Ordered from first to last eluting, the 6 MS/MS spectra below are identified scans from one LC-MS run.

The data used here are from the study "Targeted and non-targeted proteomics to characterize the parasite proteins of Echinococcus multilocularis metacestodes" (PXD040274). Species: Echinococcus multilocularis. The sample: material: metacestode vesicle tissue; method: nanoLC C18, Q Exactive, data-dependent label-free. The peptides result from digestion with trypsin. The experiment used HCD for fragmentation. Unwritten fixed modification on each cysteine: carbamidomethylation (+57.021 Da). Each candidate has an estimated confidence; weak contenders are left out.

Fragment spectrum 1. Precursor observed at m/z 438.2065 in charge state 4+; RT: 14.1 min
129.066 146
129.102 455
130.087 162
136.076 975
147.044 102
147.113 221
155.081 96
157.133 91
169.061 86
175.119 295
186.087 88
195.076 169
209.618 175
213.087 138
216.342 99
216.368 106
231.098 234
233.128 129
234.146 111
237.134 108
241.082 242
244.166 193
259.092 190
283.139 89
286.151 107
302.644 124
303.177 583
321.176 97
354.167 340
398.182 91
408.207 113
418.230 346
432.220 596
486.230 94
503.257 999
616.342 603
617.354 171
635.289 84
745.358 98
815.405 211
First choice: YPGQASGHHPYHPSSK
Confidence: good, 90%
Mass error: -2.9 ppm; Bonds covered: 6 of 15; Protein match: Expressed conserved protein (EmuJ_000412500, A0A068Y422); Protein's organism: Echinococcus multilocularis; Order not fixed by the main ion series: Y1-P2, G3-H9, P10-H12
Marked peaks: 129.10: y1-H2O | 130.09: y1-NH3 | 136.08: imm(Y) | 147.11: y1 | 209.62: y4²⁺ | 233.13: a2 | 234.15: y2 | 283.14: internal PGQ | 321.18: y3 | 398.18: internal HPY | 408.21: y7²⁺ | 418.23: y4 | 745.36: y14²⁺ | 815.41: y7

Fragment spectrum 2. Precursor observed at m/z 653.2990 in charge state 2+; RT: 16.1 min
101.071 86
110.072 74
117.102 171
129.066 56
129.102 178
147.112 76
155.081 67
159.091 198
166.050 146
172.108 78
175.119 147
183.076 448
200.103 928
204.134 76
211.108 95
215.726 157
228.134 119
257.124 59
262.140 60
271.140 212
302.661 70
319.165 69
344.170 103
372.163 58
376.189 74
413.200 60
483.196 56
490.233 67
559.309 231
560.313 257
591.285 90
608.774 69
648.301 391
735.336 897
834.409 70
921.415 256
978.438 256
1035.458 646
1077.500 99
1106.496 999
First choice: AQAGGWSGTNGGSR
Confidence: firm, 99%
Mass error: -1.8 ppm; Bonds covered: 10 of 13; Protein match: WD repeat containing protein 26 (EmuJ_000465000, A0A068Y2V9); Protein's organism: Echinococcus multilocularis; Order not fixed by the main ion series: A1-Q2, G11-S13
Marked peaks: 101.07: imm(Q) | 129.07: internal AG | 159.09: imm(W) | 172.11: a2 | 175.12: y1 | 183.08: b2-NH3 | 200.10: b2 | 257.12: internal QAG | 271.14: b3 | 372.16: internal AGGW | 376.19: y4 | 490.23: y5 | 591.29: y6 | 608.77: y13-H2O²⁺ | 648.30: y7 | 735.34: y8 | 921.42: y9 | 978.44: y10 | 1035.46: y11 | 1106.50: y12

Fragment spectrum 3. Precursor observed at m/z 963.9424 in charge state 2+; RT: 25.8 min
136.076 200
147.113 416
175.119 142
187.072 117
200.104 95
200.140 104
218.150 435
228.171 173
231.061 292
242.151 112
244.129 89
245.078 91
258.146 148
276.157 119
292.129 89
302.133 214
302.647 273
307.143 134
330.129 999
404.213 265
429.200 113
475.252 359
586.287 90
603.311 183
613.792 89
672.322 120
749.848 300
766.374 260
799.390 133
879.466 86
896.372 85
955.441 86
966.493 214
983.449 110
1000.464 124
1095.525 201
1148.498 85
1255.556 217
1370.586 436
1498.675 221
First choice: DDVVKDCESLYQAGEAK
Confidence: firm, 99%
Mass error: +1.3 ppm; Bonds covered: 14 of 16; Protein match: Annexin (EmuJ_000244000, A0A087W210); Protein's organism: Echinococcus multilocularis; Order not fixed by the main ion series: G14-E15
Marked peaks: 136.08: imm(Y) | 147.11: y1 | 187.07: internal GE | 200.10: internal QA | 200.14: y2-H2O | 218.15: y2 | 228.17: internal VK | 231.06: b2 | 244.13: internal KD | 292.13: internal YQ | 302.13: a3 | 330.13: b3 | 404.21: y4 | 429.20: b4 | 475.25: y5 | 586.29: y6-NH3 | 603.31: y6 | 672.32: b6 | 749.85: y13²⁺ | 766.37: y7 | 799.39: y14²⁺ | 879.47: y8 | 955.44: parent-NH3²⁺ | 966.49: y9 | 1095.53: y10 | 1255.56: y11 | 1370.59: y12 | 1498.68: y13

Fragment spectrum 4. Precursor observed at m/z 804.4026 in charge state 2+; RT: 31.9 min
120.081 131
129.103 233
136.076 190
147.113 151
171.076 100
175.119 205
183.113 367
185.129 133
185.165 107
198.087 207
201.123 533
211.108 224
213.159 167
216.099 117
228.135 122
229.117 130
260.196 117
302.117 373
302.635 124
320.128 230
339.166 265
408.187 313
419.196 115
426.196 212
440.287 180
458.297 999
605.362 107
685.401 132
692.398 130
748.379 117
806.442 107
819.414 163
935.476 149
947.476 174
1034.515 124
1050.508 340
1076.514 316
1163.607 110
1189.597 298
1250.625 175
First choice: STMVIEQANTMLNR
Confidence: good, 90%
Mass error: +6.2 ppm; Bonds covered: 7 of 13; Protein match: glutamate synthase (NADH) (A0A068Y3C2); Protein's organism: Echinococcus multilocularis; Order not fixed by the main ion series: S1-M3, N9-N13
Marked peaks: 171.08: b2-H2O | 175.12: y1 | 302.12: b3-H2O | 320.13: b3 | 419.20: b4 | 748.38: y6 | 819.41: y7 | 947.48: y8 | 1076.51: y9 | 1189.60: y10
Looks chimeric with: EVQSLDENSFPTLK, charge 2, m/z 803.90; its peaks: 147.11: y1 | 229.12: b2 | 260.20: y2 | 458.30: y4 | 605.36: y5 | 692.40: y6 | 806.44: y7 | 1050.51: y9 | 1250.63: y11

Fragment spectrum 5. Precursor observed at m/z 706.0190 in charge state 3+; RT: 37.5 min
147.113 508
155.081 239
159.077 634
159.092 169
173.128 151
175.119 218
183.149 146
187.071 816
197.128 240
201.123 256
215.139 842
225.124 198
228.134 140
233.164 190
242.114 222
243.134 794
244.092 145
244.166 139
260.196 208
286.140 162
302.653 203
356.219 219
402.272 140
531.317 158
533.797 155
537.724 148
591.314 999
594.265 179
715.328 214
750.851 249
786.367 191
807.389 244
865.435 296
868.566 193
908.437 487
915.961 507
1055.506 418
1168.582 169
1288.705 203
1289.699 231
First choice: DAVTGECFRADHLIEAALK
Confidence: good, 90%
Mass error: -3.2 ppm; Bonds covered: 7 of 18; Protein match: Glycine--tRNA ligase (EmuJ_000976400, A0A068YIR2); Protein's organism: Echinococcus multilocularis; Order not fixed by the main ion series: D1-A2, G5-I14
Marked peaks: 147.11: y1 | 159.08: a2 | 187.07: b2 | 260.20: y2 | 286.14: b3 | 402.27: y4 | 531.32: y5 | 865.44: y15²⁺ | 915.96: y16²⁺
Looks chimeric with: ELLFTTDPEFAK, charge 2, m/z 705.86; its peaks: 243.13: b2 | 356.22: b3 | 591.31: y5 | 807.39: y7 | 908.44: y8 | 1055.51: y9 | 1168.58: y10

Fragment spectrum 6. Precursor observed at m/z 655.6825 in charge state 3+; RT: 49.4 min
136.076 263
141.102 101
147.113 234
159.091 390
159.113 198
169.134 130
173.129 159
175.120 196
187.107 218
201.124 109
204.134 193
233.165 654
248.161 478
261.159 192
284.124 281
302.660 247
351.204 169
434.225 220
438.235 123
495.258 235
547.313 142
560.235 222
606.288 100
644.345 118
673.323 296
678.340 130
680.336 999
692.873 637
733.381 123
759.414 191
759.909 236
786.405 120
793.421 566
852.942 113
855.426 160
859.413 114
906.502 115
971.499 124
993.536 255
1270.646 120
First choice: VSPADFELLSIIGQGSFGK
Confidence: firm, 99%
Mass error: +0.1 ppm; Bonds covered: 11 of 18; Protein match: Ribosomal protein S6 kinase (A0A068Y6W8); Protein's organism: Echinococcus multilocularis; Order not fixed by the main ion series: V1-S2, P3-L8, G13-Q14
Marked peaks: 147.11: y1 | 159.11: a2 | 187.11: b2 | 204.13: y2 | 284.12: internal PAD | 351.20: y3 | 438.24: y4 | 495.26: y5 | 560.24: internal PADFE | 606.29: y6-NH3 | 673.32: internal PADFEL | 680.34: y7 | 793.42: y8 | 859.41: b8 | 906.50: y9 | 993.54: y10